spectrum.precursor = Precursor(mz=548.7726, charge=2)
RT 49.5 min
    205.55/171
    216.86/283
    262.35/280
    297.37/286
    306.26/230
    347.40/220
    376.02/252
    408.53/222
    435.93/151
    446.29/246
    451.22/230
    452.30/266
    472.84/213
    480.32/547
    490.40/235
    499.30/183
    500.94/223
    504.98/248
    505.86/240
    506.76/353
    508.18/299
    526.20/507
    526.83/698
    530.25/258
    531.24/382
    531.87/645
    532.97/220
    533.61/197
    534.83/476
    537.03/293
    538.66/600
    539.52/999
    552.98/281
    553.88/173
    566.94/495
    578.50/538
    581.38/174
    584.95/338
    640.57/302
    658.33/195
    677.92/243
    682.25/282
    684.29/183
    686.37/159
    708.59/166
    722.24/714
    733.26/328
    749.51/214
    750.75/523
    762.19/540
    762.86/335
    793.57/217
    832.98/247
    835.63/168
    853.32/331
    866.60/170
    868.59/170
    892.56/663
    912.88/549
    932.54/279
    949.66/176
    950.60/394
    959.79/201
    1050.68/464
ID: FGGLDM[+15.9949]LAEK
Reliability: 99%
Close rivals: none found
Formula: C48H77N11O16S; Calculated monoisotopic mass: 1095.5270 Da; Mass error: +3.3 ppm; Intensity explained: 15%; Bond coverage: 7 of 9; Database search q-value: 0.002; Source protein: Acidic leucine-rich nuclear phosphoprotein 32 family member B (ANP32B, Q92688); Species: Homo sapiens; Precursor neutral mass: 1095.531 Da; Specificity: one end was not made by the enzyme
What each peak is: 347.40 [y3+ +AEK]; 722.24 [y6+ +DM[+15.9949]L]; 835.63 [y7+ +L]; 892.56 [y8+ +G]; 949.66 [y9+ +G]; 262.35 [b3+ +FGG]; 490.40 [b5+ +LD]; 950.60 [b9+]; 932.54 [b9-H2O+ or y9-NH3+]

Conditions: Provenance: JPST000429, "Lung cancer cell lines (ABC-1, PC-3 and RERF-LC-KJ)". The sample derives from Homo sapiens. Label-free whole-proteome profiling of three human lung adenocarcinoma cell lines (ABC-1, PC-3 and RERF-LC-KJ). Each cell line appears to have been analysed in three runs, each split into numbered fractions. Sample details: strain: RERF-LC-KJ; material: cells; health: lung adenocarcinoma. Digested with trypsin. Fragmentation by CID; spectra measured on LTQ Orbitrap. Expect fragment mass errors of up to 0.5 m/z.